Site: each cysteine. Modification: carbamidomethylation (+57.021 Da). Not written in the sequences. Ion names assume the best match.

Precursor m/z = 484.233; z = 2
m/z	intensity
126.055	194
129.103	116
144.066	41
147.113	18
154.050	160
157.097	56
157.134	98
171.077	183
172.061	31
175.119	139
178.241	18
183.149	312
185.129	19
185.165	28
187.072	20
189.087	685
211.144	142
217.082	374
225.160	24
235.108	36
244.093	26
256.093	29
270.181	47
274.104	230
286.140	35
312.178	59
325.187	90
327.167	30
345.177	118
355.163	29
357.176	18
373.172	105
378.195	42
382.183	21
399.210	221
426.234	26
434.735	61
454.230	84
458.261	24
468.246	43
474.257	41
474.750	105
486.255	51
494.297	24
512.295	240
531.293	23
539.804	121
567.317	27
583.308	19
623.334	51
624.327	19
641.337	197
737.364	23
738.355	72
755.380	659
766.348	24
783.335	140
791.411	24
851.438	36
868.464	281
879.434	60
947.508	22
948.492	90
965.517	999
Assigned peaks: nothing assigned
Leading candidate: unassigned
Measured neutral mass: 966.451 Da

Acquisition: Biological source: Moorella thermoacetica ATCC 39073. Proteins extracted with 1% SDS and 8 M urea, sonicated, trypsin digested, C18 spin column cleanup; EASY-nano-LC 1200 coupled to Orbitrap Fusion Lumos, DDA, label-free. Sample details: strain: ATCC 39073. Proteins were cut into peptides with trypsin. The instrument in this experiment was Orbitrap Fusion Lumos; ions were fragmented by HCD.